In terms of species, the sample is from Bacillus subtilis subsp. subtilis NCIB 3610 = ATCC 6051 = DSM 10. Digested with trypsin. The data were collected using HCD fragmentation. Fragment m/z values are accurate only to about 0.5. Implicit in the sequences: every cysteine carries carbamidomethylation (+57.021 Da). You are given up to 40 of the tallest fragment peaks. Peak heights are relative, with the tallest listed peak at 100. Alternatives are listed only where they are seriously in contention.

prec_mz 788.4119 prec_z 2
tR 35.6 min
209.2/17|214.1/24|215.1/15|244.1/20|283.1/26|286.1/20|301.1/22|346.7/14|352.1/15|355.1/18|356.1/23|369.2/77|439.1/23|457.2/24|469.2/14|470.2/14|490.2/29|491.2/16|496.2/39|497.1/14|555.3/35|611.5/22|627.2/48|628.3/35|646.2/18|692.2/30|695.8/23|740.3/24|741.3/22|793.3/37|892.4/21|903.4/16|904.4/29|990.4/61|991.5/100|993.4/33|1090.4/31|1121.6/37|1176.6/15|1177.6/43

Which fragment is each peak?
490.2 y4, 627.2 y5, 740.3 y6, 903.4 y7, 990.4 y8, 496.2 y8²⁺, 1176.6 y10, 646.2 y11²⁺, 286.1 b3, 469.2 b5-H2O, 470.2 b5-NH3

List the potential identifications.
{"SVVNSVSYIHSLDR": "99%"}

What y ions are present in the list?
y4, y5, y6, y7, y8, y10 and y11.